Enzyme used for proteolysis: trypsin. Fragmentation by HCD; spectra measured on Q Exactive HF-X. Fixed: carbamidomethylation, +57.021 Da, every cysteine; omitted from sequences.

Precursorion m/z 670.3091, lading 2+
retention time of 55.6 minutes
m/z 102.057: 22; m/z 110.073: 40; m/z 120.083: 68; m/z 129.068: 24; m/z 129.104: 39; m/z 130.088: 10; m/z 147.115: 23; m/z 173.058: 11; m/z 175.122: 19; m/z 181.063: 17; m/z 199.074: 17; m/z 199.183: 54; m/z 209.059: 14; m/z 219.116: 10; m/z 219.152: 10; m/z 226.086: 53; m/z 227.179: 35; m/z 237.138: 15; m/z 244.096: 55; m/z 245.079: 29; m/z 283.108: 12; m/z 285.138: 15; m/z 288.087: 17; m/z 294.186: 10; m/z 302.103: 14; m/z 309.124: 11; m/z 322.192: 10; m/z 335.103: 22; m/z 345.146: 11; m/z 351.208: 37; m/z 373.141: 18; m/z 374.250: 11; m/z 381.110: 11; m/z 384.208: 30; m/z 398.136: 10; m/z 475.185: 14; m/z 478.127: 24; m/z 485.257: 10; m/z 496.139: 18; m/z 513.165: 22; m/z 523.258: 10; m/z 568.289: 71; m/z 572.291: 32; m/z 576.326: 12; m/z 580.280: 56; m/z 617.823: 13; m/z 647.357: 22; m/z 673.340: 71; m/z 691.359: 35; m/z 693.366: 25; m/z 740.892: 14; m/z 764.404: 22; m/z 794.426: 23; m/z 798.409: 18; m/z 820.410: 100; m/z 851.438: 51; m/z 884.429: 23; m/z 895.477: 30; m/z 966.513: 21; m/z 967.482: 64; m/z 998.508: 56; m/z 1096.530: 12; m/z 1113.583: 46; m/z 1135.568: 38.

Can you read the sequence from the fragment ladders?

The uncharged mass of the precursor at m/z 670.3091 (2+) is 1338.604 Da.

Starting from water plus a proton (19.018), the y series reads from the C-terminus:
y1 175.122: +156.104 = R
y2 322.192: +147.070 = F
y3 485.257: +163.065 = Y
y4 572.291: +87.034 = S
y5 673.340: +101.049 = T
y6 820.410: +147.070 = F
y7 967.482: +147.072 = F
y8 1096.530: +129.048 = E
Remainder from the last y ion to MH+: 243.08 = a gap consistent with D + Q, or E + N, or G + W

b fragments, read from the N-terminus, starting with one proton (1.007):
b ion 129.068: +128.061 = a gap consistent with Q, or A + G
b ion 244.096: +115.028 = D
b ion 373.141: +129.045 = E

Putting the steps together: <128.061>DEFFTSYFR. This is not a full sequence.

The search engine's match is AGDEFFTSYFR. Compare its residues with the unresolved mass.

128.061 = AG (calculated 128.059)
Whole peptide: calculated 1338.588 Da, measured 1338.604.

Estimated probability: 99%
Explained peaks: 102.057 (Imm-E), 120.083 (Imm-F), 129.068 (b2), 175.122 (y1), 226.086 (b3-H2O), 244.096 (b3), 302.103 (internal GDE), 322.192 (y2), 345.146 (a4), 373.141 (b4), 485.257 (y3), 572.291 (y4), 673.340 (y5), 820.410 (y6), 967.482 (y7), 1096.530 (y8)
Probably mixed in: ENGDDVFVHFSAIGGDGFK/3 at m/z 670.99, with 147.115 (y1), 294.186 (y2), 351.208 (y3), 523.258 (y5), 580.280 (y6), 693.366 (y7), 764.404 (y8), 851.438 (y9), 998.508 (y10), 1135.568 (y11)